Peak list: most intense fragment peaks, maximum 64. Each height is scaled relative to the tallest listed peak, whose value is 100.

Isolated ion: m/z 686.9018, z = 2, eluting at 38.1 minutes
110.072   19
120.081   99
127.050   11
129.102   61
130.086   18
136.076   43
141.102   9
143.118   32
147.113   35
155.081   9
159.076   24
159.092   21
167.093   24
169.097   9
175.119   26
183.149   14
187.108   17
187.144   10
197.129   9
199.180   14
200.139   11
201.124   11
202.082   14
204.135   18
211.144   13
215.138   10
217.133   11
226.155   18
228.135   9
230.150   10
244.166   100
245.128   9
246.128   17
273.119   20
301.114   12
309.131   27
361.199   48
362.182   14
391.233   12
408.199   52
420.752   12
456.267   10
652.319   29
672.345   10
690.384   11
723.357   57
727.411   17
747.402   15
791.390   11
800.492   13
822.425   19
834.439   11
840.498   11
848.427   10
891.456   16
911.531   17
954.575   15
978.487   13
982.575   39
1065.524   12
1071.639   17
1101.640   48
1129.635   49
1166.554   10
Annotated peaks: 147.11 = y1; 244.17 = y2; 391.23 = y3; 727.41 = b6; 840.50 = b7; 420.75 = b7++; 911.53 = b8; 456.27 = b8++; 982.58 = b9; 1129.64 = b10; 129.10 = y1-H2O; 130.09 = y1-NH3; 226.16 = y2-H2O; 954.58 = a9; 1101.64 = a10; 120.08 = Imm-F
ID: TRIE[+57.0215]GLLAAFPK (prob. 50%); or [+57.0215]-TRIEGLLAAFPK (prob. 15%)

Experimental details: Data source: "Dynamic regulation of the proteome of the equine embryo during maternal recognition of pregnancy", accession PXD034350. Species of origin: Equus caballus. Sample details: material: embryo (conceptus). The proteins had been digested by trypsin. Instrument = Q Exactive HF; fragmentation = HCD.